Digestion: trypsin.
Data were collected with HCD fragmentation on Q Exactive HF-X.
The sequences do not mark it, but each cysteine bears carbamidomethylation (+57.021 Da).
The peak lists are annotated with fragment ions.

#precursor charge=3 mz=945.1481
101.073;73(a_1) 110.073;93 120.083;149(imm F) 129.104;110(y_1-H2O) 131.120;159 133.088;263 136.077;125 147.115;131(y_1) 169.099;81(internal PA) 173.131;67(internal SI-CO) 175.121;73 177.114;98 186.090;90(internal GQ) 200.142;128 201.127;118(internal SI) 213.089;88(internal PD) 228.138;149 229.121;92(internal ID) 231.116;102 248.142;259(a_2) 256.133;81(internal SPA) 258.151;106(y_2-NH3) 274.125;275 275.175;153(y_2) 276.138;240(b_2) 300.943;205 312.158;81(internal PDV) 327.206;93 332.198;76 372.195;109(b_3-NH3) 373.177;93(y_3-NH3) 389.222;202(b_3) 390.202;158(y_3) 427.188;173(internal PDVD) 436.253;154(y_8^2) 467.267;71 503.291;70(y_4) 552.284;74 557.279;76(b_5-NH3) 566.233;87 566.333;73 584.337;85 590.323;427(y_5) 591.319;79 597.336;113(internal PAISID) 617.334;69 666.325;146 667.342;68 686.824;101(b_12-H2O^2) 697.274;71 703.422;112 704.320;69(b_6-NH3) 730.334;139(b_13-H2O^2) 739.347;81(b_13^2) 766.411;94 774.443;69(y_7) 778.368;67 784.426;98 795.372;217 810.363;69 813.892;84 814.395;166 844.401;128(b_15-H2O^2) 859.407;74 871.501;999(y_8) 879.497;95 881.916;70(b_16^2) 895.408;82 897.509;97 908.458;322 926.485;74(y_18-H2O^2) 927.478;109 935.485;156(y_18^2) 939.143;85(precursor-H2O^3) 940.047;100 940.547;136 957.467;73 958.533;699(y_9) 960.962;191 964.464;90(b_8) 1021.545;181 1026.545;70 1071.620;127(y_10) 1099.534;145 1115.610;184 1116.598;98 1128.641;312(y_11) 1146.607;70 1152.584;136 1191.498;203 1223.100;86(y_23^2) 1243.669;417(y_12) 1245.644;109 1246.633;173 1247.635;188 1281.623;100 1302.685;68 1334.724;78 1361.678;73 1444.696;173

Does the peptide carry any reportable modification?
Yes, it bears oxidation on M6.

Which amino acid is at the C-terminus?
It is lysine (K).

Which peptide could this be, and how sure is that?
#1 QFLGQM[Oxidation]DKPDVDSIDGLSPAISIDQK | 99%

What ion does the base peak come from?
Ion y_8 is the peak at m/z 871.501: the last 8 residues (PAISIDQK), charge 1+.

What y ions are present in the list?
y1, y2, y3, y4, y5, y7, y8, y9, y10, y11, y12, y18 and y23.

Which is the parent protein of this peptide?
UvrABC system protein A (uvrA, A0AB35FXW6, Leuconostoc gelidum), residues 65 to 90 (other genes whose proteins hold it: 3).